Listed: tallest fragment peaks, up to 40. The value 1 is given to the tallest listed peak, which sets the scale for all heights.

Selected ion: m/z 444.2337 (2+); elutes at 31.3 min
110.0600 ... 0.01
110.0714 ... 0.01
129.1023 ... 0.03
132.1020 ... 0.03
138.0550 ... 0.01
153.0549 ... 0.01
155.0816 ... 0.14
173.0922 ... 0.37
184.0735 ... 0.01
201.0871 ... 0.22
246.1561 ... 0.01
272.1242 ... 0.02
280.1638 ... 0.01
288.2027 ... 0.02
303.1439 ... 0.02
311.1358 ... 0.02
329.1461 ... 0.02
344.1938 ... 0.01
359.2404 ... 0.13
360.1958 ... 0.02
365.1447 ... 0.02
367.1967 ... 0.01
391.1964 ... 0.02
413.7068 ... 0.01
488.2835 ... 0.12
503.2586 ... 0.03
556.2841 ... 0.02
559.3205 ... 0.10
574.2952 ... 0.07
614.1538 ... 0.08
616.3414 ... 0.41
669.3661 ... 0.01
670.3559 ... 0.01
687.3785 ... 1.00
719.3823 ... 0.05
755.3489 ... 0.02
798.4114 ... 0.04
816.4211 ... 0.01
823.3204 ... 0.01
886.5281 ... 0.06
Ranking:
1. AEAGAEARL	high
Modifications: none
Molecular formula: C36H62N12O14
Calculated mass: 886.4508 Da
Error: +2.3 ppm
Share of listed intensity explained: 79%
Bond coverage: 8 of 8
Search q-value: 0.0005
Source protein: Protein scribble homolog (SCRIB, Q14160)
Residues: 1408-1416
Protein's organism: Homo sapiens
Residues the ladder does not order: none
Identified fragments: y7 (687.3785); y6 (616.3414); a2 (173.0922); b2 (201.0871); y3 (359.2404); y4 (488.2835); y5 (559.3205); y8-H2O (798.4114); y1 (132.1020); b3 (272.1242); b4-H2O (311.1358); y2 (288.2027); b4 (329.1461); y7-NH3 (670.3559); y7++ (344.1938); y5++ (280.1638); y7-H2O (669.3661); y8 (816.4211)

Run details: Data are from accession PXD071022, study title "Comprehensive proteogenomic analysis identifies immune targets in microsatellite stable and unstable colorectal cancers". The sample originates from Homo sapiens. HLA class I immunopeptidomics of primary colorectal tumours was combined with matched RNA-seq. The aim was to find tumour-associated and aberrantly expressed tumour-specific antigens, and to test whether microsatellite-stable tumours are antigen poor compared with microsatellite-unstable ones. Each tumour gave one immunoprecipitation, injected twice. Conditions of this sample: material: primary tumor tissue (colon); clinical group: colorectal adenocarcinoma; extract: HLA class I peptides (W6/32 immunoprecipitation). The samples were not digested with a protease. The instrument in this experiment was Orbitrap Ascend.